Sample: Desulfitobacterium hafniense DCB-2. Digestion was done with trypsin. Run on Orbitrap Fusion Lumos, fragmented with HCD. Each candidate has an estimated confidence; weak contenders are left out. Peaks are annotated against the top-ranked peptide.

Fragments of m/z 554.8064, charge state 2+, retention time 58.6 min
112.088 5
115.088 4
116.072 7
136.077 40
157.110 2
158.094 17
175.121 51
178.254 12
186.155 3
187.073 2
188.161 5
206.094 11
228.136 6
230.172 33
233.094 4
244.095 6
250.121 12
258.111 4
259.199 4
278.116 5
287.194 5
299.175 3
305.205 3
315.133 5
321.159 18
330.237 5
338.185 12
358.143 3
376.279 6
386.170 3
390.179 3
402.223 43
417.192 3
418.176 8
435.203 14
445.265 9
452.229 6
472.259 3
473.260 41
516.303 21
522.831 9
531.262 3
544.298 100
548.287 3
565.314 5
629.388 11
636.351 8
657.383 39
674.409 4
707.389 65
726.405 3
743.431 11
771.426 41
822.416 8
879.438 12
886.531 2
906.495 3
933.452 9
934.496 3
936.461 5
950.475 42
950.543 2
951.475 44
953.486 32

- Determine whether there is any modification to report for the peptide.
  Yes. Modification(s): a TMT 6/10/11-plex tag on the N-terminus.

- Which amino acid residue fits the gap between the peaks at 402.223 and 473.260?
  Spacing 71.037 -> alanine (A), residue mass 71.037.

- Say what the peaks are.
  112.088: immonium R-NH3
136.077: immonium Y
157.110: y1-H2O
158.094: y1-NH3
175.121: y1
187.073: int(DA)
228.136: int(LN)
230.172: cleaved tag
250.121: int(NY-CO)
258.111: int(DAA)
259.199: a1
278.116: int(NY)
287.194: b1
299.175: int(ALN)
321.159: y2-NH3
338.185: y2
402.223: b2
435.203: y3-NH3
445.265: a3
452.229: y3
473.260: b3
516.303: a4
544.298: b4
548.287: y4-NH3
565.314: y4
629.388: a5
636.351: y5
657.383: b5
707.389: y6
743.431: a6
771.426: b6
822.416: y7
906.495: a7
934.496: b7

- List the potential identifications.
  [+229.1629]-GDAALNYR
Match probability: 99%

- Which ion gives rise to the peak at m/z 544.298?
  At m/z 544.298: b4, corresponding to the first 4 residues (GDAA), charge 1+.

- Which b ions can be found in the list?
  b1, b2, b3, b4, b5, b6 and b7.

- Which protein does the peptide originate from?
  Bifunctional NAD(P)H-hydrate repair enzyme (nnrD, B8G279), residues 95 to 102.